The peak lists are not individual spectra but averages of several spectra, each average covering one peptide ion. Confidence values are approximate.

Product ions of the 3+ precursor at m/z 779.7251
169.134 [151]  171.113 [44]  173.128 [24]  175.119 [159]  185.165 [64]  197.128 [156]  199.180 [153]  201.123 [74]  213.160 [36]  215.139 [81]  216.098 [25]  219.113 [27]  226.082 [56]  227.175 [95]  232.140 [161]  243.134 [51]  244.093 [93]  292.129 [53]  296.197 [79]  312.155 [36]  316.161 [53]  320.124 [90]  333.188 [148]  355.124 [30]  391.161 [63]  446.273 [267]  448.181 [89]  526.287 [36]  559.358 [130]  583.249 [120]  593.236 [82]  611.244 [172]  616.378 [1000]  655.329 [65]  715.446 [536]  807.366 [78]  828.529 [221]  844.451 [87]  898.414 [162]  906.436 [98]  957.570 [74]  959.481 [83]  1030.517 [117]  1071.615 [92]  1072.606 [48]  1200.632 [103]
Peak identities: y1 = 175.119, y2 = 232.140, y3 = 333.188, y4 = 446.273, y5 = 559.358, y6 = 616.378, y7 = 715.446, y8 = 828.529, y9 = 957.570, y10 = 1072.606, b3 = 320.124, b4 = 391.161, b5 = 448.181, b6 = 611.244, b8 = 807.366, b9 = 906.436, y3-NH3 = 316.161, b6-H2O = 593.236, a3 = 292.129, a6 = 583.249, PV-CO internal = 169.134, GI internal = 171.113, VT-CO internal = 173.128, LV-CO internal = 185.165, PV internal = 197.128, II-CO internal = 199.180, VT internal = 201.123, LV internal = 213.160, IT internal = 215.139, FA internal = 219.113, II internal = 227.175, EL internal = 243.134, PVV internal = 296.197, PVVTE internal = 526.287, PVVTEE internal = 655.329
Putative peptide: N[+0.9840]GFAGYPVVTEEN[+0.9840]ELVGIITGR
Match confidence: firm, 99%
Other possibilities: nothing close
Mods: deamidation on N1 and deamidation on N13
Share of listed intensity explained: 84%
Bond coverage: 16 of 21
Protein match: Inosine-5'-monophosphate dehydrogenase (guaB, P0ADG7)
Protein positions: 116-137
Protein's organism: Escherichia coli
Stretches of unproven order: N1-F3, P7-V8, T10-E12

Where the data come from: Derived from Escherichia coli. Fragmented using HCD.